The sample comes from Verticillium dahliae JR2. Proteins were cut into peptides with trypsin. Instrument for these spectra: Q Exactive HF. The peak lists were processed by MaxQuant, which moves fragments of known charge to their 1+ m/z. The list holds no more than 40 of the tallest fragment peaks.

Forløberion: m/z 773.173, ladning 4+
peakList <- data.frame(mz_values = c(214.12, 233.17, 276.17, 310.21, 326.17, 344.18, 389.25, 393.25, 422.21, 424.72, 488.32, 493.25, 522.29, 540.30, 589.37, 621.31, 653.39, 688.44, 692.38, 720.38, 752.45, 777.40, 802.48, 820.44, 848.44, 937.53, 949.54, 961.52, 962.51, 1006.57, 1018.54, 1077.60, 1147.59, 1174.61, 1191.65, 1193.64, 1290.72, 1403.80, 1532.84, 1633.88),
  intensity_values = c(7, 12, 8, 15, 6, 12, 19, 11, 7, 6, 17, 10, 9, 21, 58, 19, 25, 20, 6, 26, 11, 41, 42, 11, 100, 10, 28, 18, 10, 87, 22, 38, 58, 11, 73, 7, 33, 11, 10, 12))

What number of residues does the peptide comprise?
Its length is 31 residues.

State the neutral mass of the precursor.
Evaluating 4 × (m/z − 1.00728) gives 3088.663 Da.

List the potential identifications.
NVAHAGAVGALGEPVLTELVNAGFNVTVLTR (almost certain, 99%)

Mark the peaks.
214.12 is b2+, 276.17 is y2+, 310.21 is PVL internal, 326.17 is EPV internal, 344.18 is LTE internal, 389.25 is y3+, 422.21 is b4+, 424.72 is b10++, 488.32 is y4+, 493.25 is b5+, 540.30 is PVLTE internal, 589.37 is y5+, 621.31 is b7+, 653.39 is PVLTEL internal, 688.44 is y6+, 692.38 is a8+, 720.38 is b8+, 777.40 is b9+, 802.48 is y7+, 848.44 is b10+, 949.54 is y8+, 961.52 is b11+, 1006.57 is y9+, 1018.54 is b12+, 1077.60 is y10+, 1147.59 is b13+, 1174.61 is y11-NH3+, 1191.65 is y11+, 1290.72 is y12+, 1403.80 is y13+, 1532.84 is y14+, 1633.88 is y15+

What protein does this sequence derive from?
NmrA-like domain-containing protein (BJF96_g5668, A0AA45ALQ7), residues 6 to 36; number of other genes with the same peptide: 1.

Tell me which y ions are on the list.
y2, y3, y4, y5, y6, y7, y8, y9, y10, y11, y12, y13, y14 and y15.

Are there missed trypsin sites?
Missed cleavages: none.

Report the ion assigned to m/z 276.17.
The peak at m/z 276.17 is y2+: the last 2 residues (TR), charge 1+.